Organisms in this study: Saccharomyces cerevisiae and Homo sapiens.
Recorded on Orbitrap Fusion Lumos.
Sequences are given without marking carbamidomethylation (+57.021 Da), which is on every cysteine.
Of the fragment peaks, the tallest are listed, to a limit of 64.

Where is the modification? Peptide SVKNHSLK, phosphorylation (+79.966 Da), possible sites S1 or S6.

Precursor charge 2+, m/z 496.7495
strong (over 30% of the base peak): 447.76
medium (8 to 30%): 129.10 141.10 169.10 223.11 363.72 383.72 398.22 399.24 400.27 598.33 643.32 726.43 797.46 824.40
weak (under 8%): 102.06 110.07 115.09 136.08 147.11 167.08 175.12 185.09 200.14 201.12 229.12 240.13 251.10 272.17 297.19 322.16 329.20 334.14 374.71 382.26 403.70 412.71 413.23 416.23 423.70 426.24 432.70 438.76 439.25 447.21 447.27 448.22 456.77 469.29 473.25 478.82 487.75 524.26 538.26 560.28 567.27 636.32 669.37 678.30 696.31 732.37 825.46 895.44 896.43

The position is S1, as in S[+79.9663]VKNHSLK. y(6)^2 at 363.72, y(5) at 598.33 and y(6) at 726.43 can be explained by S1 but not by S6.

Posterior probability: 99%
Fragment matches: 110.07 imm. H, 129.10 y(1)-H2O, 147.11 y(1), 169.10 b(2)-H3PO4, 297.19 b(3)-H3PO4, 363.72 y(6)^2, 374.71 b(7)-H3PO4^2, 423.70 b(7)^2, 447.76 prec-H3PO4^2, 487.75 prec-H2O^2, 598.33 y(5), 726.43 y(6)